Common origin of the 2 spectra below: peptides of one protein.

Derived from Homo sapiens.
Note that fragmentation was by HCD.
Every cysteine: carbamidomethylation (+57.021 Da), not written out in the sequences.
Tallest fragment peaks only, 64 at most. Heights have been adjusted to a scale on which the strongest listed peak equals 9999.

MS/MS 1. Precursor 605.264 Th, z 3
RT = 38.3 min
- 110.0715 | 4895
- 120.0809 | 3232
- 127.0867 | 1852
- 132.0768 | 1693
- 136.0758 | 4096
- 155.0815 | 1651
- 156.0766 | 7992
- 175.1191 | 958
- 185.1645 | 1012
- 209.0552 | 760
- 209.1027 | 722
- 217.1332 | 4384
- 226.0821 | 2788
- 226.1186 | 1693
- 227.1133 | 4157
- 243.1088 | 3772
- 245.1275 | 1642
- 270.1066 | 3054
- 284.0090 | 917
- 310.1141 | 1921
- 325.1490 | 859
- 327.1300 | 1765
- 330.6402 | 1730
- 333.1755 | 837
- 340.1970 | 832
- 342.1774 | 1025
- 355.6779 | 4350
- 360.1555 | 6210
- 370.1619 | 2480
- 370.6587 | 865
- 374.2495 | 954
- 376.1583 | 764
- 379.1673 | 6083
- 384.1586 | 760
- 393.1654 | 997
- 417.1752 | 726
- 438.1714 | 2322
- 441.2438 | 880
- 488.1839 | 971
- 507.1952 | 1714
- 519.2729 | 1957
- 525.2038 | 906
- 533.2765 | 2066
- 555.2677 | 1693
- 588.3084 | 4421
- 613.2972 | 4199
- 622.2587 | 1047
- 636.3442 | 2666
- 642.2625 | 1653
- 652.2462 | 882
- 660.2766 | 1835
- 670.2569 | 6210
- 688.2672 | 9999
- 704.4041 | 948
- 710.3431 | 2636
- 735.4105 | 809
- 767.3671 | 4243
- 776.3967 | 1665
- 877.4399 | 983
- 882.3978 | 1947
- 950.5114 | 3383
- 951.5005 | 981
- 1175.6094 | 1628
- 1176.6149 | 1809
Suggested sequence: GAHGDSYPFDGPGN(+0.98)TLAH
Estimated confidence: confident
Assignments:
- 110.0715 | 4895 "imm H"
- 120.0809 | 3232 "imm F"
- 127.0867 | 1852 "int. GP-CO"
- 132.0768 | 1693 "unknown"
- 136.0758 | 4096 "imm Y"
- 155.0815 | 1651 "int. GP"
- 156.0766 | 7992 "y1+"
- 175.1191 | 958 "unknown"
- 185.1645 | 1012 "unknown"
- 209.0552 | 760 "unknown"
- 209.1027 | 722 "y2-H2O+"
- 217.1332 | 4384 "int. PF-CO"
- 226.0821 | 2788 "unknown"
- 226.1186 | 1693 "unknown"
- 227.1133 | 4157 "y2+"
- 243.1088 | 3772 "unknown"
- 245.1275 | 1642 "int. PF"
- 270.1066 | 3054 "int. DGP"
- 284.0090 | 917 "unknown"
- 310.1141 | 1921 "int. HGD"
- 325.1490 | 859 "unknown"
- 327.1300 | 1765 "int. DGPG"
- 330.6402 | 1730 "unknown"
- 333.1755 | 837 "unknown"
- 340.1970 | 832 "y3+"
- 342.1774 | 1025 "unknown"
- 355.6779 | 4350 "y7++"
- 360.1555 | 6210 "int. PFD"
- 370.1619 | 2480 "unknown"
- 370.6587 | 865 "unknown"
- 374.2495 | 954 "unknown"
- 376.1583 | 764 "unknown"
- 379.1673 | 6083 "unknown"
- 384.1586 | 760 "b8-H2O++"
- 393.1654 | 997 "b8++"
- 417.1752 | 726 "int. PFDG"
- 438.1714 | 2322 "b5+"
- 441.2438 | 880 "y4+"
- 488.1839 | 971 "unknown"
- 507.1952 | 1714 "b6-H2O+"
- 519.2729 | 1957 "unknown"
- 525.2038 | 906 "b6+"
- 533.2765 | 2066 "unknown"
- 555.2677 | 1693 "unknown"
- 588.3084 | 4421 "unknown"
- 613.2972 | 4199 "y6+"
- 622.2587 | 1047 "unknown"
- 636.3442 | 2666 "unknown"
- 642.2625 | 1653 "unknown"
- 652.2462 | 882 "unknown"
- 660.2766 | 1835 "a7+"
- 670.2569 | 6210 "b7-H2O+"
- 688.2672 | 9999 "b7+"
- 704.4041 | 948 "unknown"
- 710.3431 | 2636 "y7+"
- 735.4105 | 809 "unknown"
- 767.3671 | 4243 "y8+"
- 776.3967 | 1665 "unknown"
- 877.4399 | 983 "unknown"
- 882.3978 | 1947 "y9+"
- 950.5114 | 3383 "unknown"
- 951.5005 | 981 "unknown"
- 1175.6094 | 1628 "unknown"
- 1176.6149 | 1809 "unknown"

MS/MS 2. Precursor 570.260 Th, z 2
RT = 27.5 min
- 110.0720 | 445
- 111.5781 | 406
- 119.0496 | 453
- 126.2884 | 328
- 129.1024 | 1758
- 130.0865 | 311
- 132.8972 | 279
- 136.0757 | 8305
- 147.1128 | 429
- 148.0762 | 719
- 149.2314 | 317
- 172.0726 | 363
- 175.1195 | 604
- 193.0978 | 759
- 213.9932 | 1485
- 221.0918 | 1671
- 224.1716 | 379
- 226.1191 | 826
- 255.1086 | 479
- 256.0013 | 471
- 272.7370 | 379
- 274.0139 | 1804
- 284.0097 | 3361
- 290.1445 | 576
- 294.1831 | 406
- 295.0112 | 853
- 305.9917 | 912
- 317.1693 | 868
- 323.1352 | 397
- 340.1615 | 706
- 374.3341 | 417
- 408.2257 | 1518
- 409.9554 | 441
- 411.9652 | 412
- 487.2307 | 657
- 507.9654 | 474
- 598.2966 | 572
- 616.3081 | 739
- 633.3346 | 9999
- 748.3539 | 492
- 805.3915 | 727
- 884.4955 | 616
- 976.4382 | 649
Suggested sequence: YGNGDPQNFK
Estimated confidence: confident
Assignments:
- 110.0720 | 445 "unknown"
- 111.5781 | 406 "unknown"
- 119.0496 | 453 "unknown"
- 126.2884 | 328 "unknown"
- 129.1024 | 1758 "y1-H2O+"
- 130.0865 | 311 "y1-NH3+"
- 132.8972 | 279 "unknown"
- 136.0757 | 8305 "imm Y"
- 147.1128 | 429 "y1+"
- 148.0762 | 719 "unknown"
- 149.2314 | 317 "unknown"
- 172.0726 | 363 "int. GN"
- 175.1195 | 604 "unknown"
- 193.0978 | 759 "a2+"
- 213.9932 | 1485 "unknown"
- 221.0918 | 1671 "b2+"
- 224.1716 | 379 "unknown"
- 226.1191 | 826 "int. PQ"
- 255.1086 | 479 "unknown"
- 256.0013 | 471 "unknown"
- 272.7370 | 379 "unknown"
- 274.0139 | 1804 "unknown"
- 284.0097 | 3361 "unknown"
- 290.1445 | 576 "unknown"
- 294.1831 | 406 "y2+"
- 295.0112 | 853 "unknown"
- 305.9917 | 912 "unknown"
- 317.1693 | 868 "y5++"
- 323.1352 | 397 "unknown"
- 340.1615 | 706 "int. PQN"
- 374.3341 | 417 "unknown"
- 408.2257 | 1518 "y3+"
- 409.9554 | 441 "unknown"
- 411.9652 | 412 "unknown"
- 487.2307 | 657 "int. PQNF"
- 507.9654 | 474 "unknown"
- 598.2966 | 572 "unknown"
- 616.3081 | 739 "y5-NH3+"
- 633.3346 | 9999 "y5+"
- 748.3539 | 492 "y6+"
- 805.3915 | 727 "y7+"
- 884.4955 | 616 "unknown"
- 976.4382 | 649 "y9+"

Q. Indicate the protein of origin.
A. Matrilysin (MMP7, P09237).

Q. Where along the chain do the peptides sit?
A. GAHGDSYPFDGPGNTLAH (161-178), YGNGDPQNFK (236-245).

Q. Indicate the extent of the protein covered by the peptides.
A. Together they cover 28 out of 267 residues (10%).